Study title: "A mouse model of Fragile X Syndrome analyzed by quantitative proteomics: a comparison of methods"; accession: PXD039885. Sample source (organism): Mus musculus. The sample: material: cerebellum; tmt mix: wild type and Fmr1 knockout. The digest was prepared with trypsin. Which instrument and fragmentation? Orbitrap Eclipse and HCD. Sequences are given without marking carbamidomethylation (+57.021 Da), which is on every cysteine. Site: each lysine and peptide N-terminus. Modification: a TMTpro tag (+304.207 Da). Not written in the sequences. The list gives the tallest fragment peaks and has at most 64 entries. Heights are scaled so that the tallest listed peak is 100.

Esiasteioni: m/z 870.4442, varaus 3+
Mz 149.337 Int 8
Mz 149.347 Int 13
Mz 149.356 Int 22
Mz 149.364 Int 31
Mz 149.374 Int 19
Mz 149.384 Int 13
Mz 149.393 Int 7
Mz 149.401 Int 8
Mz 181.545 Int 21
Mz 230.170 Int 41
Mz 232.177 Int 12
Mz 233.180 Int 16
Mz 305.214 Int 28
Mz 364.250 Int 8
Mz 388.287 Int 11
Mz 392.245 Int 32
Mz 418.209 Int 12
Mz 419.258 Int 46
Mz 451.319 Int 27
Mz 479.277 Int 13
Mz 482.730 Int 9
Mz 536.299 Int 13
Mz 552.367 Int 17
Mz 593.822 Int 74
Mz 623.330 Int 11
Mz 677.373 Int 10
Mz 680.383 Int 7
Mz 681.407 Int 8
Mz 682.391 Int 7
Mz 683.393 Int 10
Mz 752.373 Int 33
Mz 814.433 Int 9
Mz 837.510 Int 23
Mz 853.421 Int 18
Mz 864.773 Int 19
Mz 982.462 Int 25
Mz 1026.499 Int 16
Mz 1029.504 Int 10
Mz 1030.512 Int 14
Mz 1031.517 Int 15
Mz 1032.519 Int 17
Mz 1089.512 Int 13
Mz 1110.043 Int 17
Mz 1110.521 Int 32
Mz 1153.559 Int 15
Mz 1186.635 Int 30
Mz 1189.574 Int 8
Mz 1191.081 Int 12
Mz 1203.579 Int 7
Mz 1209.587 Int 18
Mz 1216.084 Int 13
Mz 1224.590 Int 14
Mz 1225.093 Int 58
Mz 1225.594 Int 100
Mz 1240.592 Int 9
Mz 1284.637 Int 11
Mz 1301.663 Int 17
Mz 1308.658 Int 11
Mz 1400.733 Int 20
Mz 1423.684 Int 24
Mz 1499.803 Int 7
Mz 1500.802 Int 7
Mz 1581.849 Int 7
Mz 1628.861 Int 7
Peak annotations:
  451.319 y1
  552.367 y2
  681.407 y3
  837.510 y4
  419.258 y4++
  1186.635 y7
  593.822 y7++
  1301.663 y8
  1400.733 y9
  1499.803 y10
  814.433 y11++
  392.245 b1
  479.277 b2
  536.299 b3
  623.330 b4
  752.373 b5
  853.421 b6
  982.462 b7
  1110.521 b8
  1209.587 b9
  1308.658 b10
  1423.684 b11
  1284.637 y8-NH3
  364.250 a1
  864.773 precursor-NH3+++
  305.214 intact tag
  1500.802 y10 isotope
Call: SSGSETEQVVDFSDRETK (prob. 99%)
Molecular formula: C97[13C]14H179N25[15N]4O42 | Explained intensity: 48% | Source protein: Histone acetyltransferase KAT7 (Kat7, Q5SVQ0) | Protein positions: 101-118 | Species: Mus musculus